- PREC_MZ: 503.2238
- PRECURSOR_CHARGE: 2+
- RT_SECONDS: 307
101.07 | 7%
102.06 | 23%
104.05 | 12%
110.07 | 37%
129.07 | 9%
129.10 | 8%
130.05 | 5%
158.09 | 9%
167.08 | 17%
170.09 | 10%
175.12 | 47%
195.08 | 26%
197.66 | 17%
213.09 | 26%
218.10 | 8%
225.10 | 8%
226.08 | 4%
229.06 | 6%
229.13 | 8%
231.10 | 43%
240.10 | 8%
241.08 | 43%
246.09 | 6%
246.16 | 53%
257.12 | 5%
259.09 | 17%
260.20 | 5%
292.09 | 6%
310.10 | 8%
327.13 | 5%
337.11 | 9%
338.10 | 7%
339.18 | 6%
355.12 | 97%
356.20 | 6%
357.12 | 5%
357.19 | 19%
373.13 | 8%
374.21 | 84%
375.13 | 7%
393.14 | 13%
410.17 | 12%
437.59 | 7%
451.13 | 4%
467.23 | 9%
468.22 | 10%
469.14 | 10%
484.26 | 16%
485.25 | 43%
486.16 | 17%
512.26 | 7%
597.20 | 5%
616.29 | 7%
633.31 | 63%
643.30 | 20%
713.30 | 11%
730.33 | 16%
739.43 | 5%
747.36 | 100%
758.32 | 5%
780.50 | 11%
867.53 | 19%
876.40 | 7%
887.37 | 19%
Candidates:
1. EENMQQAR (confidence 99%)
Modifications: none; Molecular formula: C38H64N14O16S; Error: -1.5 ppm; Matched intensity: 65%; Bond coverage: 6 of 7; Protein match: Gamma-taxilin (TXLNG, Q9NUQ3); Residues: 224-231; Species: Homo sapiens; Order not shown by the fragments: M4-Q5
Peaks accounted for: [(101.07, "imm(Q)"), (102.06, "a1"), (104.05, "imm(M)"), (158.09, "y1-NH3"), (175.12, "y1"), (218.10, "internal NM-CO"), (229.13, "y2-NH3"), (231.10, "a2"), (241.08, "b2-H2O"), (246.09, "internal NM"), (246.16, "y2"), (257.12, "internal QQ"), (259.09, "b2"), (355.12, "b3-H2O"), (356.20, "y3-H2O"), (357.19, "y3-NH3"), (373.13, "b3"), (374.21, "y3"), (484.26, "y4-H2O"), (485.25, "y4-NH3"), (486.16, "b4-H2O"), (616.29, "y5-NH3"), (633.31, "y5"), (730.33, "y6-NH3"), (747.36, "y6"), (876.40, "y7")]

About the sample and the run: Taxonomy: Homo sapiens. The sample: strain: HEK293; material: cells; extract: total proteome; method: SILAC labelling; fraction: 05. Protease used: trypsin. Acquired with HCD fragmentation.